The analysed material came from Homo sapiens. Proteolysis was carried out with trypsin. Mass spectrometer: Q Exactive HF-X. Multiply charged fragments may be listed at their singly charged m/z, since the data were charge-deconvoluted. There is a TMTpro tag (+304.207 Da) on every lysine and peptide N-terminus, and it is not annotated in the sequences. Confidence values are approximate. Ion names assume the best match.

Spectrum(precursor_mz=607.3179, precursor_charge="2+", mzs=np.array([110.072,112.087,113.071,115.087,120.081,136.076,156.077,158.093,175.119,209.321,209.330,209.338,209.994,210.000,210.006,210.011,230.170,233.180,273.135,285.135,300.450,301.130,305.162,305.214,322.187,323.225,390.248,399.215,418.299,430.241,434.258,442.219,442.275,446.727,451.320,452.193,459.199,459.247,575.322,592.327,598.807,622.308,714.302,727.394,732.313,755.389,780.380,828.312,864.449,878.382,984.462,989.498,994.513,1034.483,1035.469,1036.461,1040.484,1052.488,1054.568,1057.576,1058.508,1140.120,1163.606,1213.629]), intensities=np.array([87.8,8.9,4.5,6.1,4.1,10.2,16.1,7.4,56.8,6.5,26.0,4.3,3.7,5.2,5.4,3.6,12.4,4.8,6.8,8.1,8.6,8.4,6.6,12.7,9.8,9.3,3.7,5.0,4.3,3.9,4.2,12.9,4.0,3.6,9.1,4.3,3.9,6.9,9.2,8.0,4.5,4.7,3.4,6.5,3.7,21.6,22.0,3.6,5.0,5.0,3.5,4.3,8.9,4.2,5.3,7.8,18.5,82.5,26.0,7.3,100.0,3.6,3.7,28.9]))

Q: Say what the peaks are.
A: 110.072 -> H immonium, 112.087 -> R-NH3 immonium, 120.081 -> F immonium, 136.076 -> Y immonium, 158.093 -> y1-NH3, 175.119 -> y1, 305.162 -> y2-NH3, 305.214 -> intact tag, 322.187 -> y2, 434.258 -> b1, 442.219 -> y3-NH3, 446.727 -> b5 2+, 459.199 -> internal-GTYH, 459.247 -> y3, 592.327 -> b3, 598.807 -> precursor-NH3 2+, 622.308 -> y4, 727.394 -> a4, 755.389 -> b4, 780.380 -> y6, 1213.629 -> precursor

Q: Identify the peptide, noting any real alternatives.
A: EGTYHFR (fairly confident, 90%)

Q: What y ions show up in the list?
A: y1, y2, y3, y4 and y6.

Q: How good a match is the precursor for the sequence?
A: The calculated m/z comes out at 607.3179, for an error of 0.0 ppm.

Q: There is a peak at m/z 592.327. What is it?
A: mz=592.327; ion=b3; description=the first 3 residues (EGT), charge 1+